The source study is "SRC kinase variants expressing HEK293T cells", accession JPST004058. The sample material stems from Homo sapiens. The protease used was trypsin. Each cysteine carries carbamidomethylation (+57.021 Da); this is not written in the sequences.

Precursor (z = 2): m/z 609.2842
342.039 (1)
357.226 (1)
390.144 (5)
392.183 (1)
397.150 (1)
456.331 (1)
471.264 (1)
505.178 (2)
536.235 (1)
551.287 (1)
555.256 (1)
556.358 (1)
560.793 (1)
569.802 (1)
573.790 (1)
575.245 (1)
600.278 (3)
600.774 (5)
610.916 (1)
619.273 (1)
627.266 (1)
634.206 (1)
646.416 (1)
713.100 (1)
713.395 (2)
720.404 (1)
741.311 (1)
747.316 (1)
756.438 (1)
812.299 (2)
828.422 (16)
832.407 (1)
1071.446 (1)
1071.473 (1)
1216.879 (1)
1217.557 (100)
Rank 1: RSLNLEDY[+79.9663]K
How sure: secure
Chemical formula: C49H81N14O20P | Theoretical neutral mass: 1216.5489 Da | Error: +4.0 ppm | Matched intensity: 83% | Bond coverage: 6 of 8 | Protein: RNA polymerase-associated protein RTF1 homolog (RTF1, Q92541) | Organism: Homo sapiens | Residues whose order the peaks leave open: R1-L3
Interpreted peaks: 390.144 = y2, 505.178 = y3, 634.206 = y4, 357.226 = b3, 471.264 = b4, 713.395 = b6, 828.422 = b7, 1071.446 = b8, 536.235 = b8^2, 600.278 = parent-18^2, 600.774 = parent-17^2, 1217.557 = parent